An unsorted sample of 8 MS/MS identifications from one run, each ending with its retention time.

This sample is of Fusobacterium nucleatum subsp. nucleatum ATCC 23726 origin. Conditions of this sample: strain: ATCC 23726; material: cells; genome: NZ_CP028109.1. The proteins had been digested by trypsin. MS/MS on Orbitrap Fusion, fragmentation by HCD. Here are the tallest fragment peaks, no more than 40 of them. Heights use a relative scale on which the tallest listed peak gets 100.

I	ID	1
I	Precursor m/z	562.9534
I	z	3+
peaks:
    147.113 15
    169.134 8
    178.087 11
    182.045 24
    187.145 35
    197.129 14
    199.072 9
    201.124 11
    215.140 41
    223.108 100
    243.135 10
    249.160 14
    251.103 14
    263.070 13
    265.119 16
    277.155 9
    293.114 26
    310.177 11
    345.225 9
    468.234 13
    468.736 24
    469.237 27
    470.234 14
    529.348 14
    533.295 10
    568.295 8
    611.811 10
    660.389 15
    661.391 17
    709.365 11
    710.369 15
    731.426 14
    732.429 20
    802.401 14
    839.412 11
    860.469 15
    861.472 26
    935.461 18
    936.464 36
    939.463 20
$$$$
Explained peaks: [(147.113, "y1+"), (310.177, "y2+"), (802.401, "y6+"), (939.463, "y7+"), (470.234, "y7++"), (568.295, "y9++"), (611.811, "y10++"), (251.103, "b2+"), (710.369, "y12-NH3++"), (223.108, "a2+")]
Possible sequences:
1. SYTISPVHTVEYYK - confident
tR = 70.3 min

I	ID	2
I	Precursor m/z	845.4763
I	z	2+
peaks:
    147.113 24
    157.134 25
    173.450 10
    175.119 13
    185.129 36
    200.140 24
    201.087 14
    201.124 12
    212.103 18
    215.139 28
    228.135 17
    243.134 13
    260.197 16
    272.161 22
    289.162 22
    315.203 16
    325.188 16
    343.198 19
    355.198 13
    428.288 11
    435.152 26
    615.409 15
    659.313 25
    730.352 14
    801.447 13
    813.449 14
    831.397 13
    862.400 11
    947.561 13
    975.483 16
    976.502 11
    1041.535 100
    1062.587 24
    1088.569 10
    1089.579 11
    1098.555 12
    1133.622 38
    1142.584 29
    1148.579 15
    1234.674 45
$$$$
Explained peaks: [(147.113, "y1+"), (260.197, "y2+"), (615.409, "y5+"), (947.561, "y8+"), (1062.587, "y9+"), (1133.622, "y10+"), (1234.674, "y11+"), (185.129, "b2+"), (343.198, "b4+"), (325.188, "b4-H2O+"), (157.134, "a2+"), (315.203, "a4+"), (272.161, "int(TGL)")]
Possible sequences:
1. IATGLTADCTKLELLK - confident
tR = 93.4 min

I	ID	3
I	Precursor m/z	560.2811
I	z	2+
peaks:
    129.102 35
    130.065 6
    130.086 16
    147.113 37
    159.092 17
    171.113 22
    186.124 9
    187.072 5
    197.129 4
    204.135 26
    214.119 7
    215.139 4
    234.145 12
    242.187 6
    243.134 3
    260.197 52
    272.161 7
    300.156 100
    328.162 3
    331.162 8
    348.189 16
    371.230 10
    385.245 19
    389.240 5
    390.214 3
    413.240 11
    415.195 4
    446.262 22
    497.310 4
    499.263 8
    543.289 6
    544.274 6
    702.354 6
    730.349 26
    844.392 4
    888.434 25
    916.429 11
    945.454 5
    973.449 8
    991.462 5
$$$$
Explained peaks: [(147.113, "y1+"), (204.135, "y2+"), (390.214, "y3+"), (171.113, "b2+"), (499.263, "b5+"), (730.349, "b8+"), (916.429, "b9+"), (973.449, "b10+"), (129.102, "y1-H2O+"), (130.086, "y1-NH3+"), (186.124, "y2-H2O+"), (328.162, "b7-H2O++"), (702.354, "a8+"), (888.434, "a9+"), (945.454, "a10+"), (159.092, "Imm-W")]
Possible sequences:
1. IGRGN[+0.9840]SSGWGK - probable
tR = 36.0 min

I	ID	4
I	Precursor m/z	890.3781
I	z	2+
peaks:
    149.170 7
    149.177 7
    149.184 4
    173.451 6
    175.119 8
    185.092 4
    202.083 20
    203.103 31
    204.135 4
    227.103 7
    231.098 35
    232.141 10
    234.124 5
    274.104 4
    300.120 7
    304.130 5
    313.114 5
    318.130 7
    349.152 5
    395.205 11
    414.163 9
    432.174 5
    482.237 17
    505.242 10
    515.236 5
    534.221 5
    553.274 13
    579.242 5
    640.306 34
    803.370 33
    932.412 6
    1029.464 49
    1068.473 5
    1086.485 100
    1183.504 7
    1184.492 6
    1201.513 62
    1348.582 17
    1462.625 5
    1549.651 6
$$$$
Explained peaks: [(175.119, "y1+"), (232.141, "y2+"), (395.205, "y3+"), (482.237, "y4+"), (553.274, "y5+"), (640.306, "y6+"), (803.370, "y7+"), (932.412, "y8+"), (1029.464, "y9+"), (515.236, "y9++"), (1086.485, "y10+"), (1201.513, "y11+"), (1348.582, "y12+"), (1462.625, "y13+"), (1549.651, "y14+"), (231.098, "b2+"), (318.130, "b3+"), (432.174, "b4+"), (579.242, "b5+"), (1068.473, "y10-H2O+"), (1183.504, "y11-H2O+"), (1184.492, "y11-NH3+"), (300.120, "b3-H2O+"), (414.163, "b4-H2O+"), (203.103, "a2+"), (202.083, "int(SN)"), (227.103, "int(PE)"), (349.152, "int(SNF)")]
Possible sequences:
1. TESNFN[+0.9840]GPEYSASYGR - confident
tR = 61.5 min

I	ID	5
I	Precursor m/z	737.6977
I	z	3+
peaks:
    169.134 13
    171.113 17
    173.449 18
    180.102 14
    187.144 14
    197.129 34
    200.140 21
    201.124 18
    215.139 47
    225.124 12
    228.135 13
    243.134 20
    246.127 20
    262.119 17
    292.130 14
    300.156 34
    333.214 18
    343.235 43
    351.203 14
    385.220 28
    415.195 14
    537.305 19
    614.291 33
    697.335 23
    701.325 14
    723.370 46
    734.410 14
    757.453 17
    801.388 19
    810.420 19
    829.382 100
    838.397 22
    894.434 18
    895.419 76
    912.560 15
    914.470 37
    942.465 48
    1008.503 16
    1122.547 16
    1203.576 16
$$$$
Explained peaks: [(333.214, "y3+"), (537.305, "y5+"), (723.370, "y7+"), (838.397, "y8+"), (895.419, "y9+"), (1008.503, "y10+"), (1122.547, "y11+"), (385.220, "b3+"), (614.291, "b6+"), (701.325, "b7+"), (829.382, "b8+"), (415.195, "b8++"), (942.465, "b9+"), (1203.576, "b11+"), (801.388, "a8+"), (914.470, "a9+"), (171.113, "int(LG)"), (200.140, "int(NL-CO)"), (228.135, "int(NL)"), (262.119, "int(FN)"), (292.130, "int(GFS)")]
Possible sequences:
1. LRDGGDSQIFNLGN[+0.9840]GEGFSVK - confident
tR = 92.3 min

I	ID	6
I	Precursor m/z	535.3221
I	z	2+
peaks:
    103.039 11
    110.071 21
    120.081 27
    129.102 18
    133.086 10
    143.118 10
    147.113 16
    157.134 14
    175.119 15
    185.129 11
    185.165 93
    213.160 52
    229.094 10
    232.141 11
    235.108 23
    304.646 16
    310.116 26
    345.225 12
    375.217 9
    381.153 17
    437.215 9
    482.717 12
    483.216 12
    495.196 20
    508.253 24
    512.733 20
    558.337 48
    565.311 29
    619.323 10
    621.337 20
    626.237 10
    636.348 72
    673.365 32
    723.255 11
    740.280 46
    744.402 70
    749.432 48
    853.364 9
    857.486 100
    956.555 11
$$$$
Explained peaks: [(175.119, "y1+"), (232.141, "y2+"), (345.225, "y3+"), (558.337, "y5+"), (673.365, "y6+"), (744.402, "y7+"), (857.486, "y8+"), (956.555, "y9+"), (213.160, "b2+"), (185.165, "a2+"), (157.134, "int(IA-CO)"), (185.129, "int(IA)")]
Possible sequences:
1. IVIAN[+0.9840]NVIGR - confident
tR = 73.3 min

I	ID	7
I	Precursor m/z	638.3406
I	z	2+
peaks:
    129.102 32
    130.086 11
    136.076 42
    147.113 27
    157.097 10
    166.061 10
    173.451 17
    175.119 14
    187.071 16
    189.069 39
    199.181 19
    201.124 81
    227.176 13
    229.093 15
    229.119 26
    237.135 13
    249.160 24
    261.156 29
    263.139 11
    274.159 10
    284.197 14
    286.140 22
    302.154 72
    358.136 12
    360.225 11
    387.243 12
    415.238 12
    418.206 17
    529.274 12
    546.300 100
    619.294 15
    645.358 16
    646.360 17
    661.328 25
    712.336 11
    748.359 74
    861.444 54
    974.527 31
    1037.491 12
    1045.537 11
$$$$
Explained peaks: [(147.113, "y1+"), (546.300, "y4+"), (661.328, "y5+"), (748.359, "y6+"), (861.444, "y7+"), (974.527, "y8+"), (189.069, "b2+"), (302.154, "b3+"), (415.238, "b4+"), (129.102, "y1-H2O+"), (130.086, "y1-NH3+"), (529.274, "y4-NH3+"), (274.159, "a3+"), (387.243, "a4+"), (199.181, "int(IL-CO)"), (201.124, "int(LS)"), (227.176, "int(IL)"), (284.197, "int(GIL)")]
Possible sequences:
1. MGILLSN[+0.9840]NREK - confident
tR = 61.6 min

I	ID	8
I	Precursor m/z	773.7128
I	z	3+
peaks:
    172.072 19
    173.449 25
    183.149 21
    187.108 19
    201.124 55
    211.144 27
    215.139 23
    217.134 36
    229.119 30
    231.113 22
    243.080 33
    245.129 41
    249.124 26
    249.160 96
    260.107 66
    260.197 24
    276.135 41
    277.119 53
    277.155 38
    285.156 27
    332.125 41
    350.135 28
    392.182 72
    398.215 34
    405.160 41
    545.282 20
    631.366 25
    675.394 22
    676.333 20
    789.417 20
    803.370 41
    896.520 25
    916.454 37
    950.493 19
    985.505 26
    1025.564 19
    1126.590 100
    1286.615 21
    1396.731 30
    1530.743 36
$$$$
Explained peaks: [(398.215, "y3+"), (545.282, "y4+"), (803.370, "y6+"), (916.454, "y7+"), (1126.590, "y9+"), (1286.615, "y10+"), (1530.743, "y12+"), (277.155, "b2+"), (392.182, "b3+"), (676.333, "b6+"), (789.417, "b7+"), (249.160, "a2+"), (285.156, "int(IGN)"), (405.160, "int(PFC[+57.0215])")]
Possible sequences:
1. YLDIGNLPFC[+57.0215]PLIEEFHNK - probable
tR = 127.9 min